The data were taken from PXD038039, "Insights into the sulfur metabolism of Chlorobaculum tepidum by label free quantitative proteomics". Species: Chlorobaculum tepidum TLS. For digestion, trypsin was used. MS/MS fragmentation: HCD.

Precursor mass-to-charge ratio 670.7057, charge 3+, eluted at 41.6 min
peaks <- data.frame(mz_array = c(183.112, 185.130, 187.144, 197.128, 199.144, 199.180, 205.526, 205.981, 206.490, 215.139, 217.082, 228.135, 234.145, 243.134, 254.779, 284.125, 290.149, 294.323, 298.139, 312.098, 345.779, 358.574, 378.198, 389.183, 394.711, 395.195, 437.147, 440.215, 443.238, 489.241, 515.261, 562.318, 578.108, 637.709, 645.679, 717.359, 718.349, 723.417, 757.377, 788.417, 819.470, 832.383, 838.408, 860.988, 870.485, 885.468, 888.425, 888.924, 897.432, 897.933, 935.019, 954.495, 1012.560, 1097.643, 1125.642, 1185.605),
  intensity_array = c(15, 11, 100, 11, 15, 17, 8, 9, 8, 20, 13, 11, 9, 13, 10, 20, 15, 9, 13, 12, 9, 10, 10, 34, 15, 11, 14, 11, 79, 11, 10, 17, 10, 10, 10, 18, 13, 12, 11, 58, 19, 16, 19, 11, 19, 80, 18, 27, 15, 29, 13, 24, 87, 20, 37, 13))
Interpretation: AAFLQRPVEIPPEALGSSK [90%]
Chemical formula: C91H148N24O27; Monoisotopic mass: 2009.0946 Da; Precursor error: +0.3 ppm; Source protein: DNA helicase, putative (CT1622, Q8KC08); Residues: 702-720; Organism: Chlorobaculum tepidum
Identified fragments:
234.145: y2
378.198: y4
562.318: y6
788.417: y8
394.711: y8^2
885.468: y9
443.238: y9^2
860.988: y16^2
290.149: b3
1012.560: b9
1125.642: b10
1097.643: a10
298.139: internal PEA
395.195: internal PPEA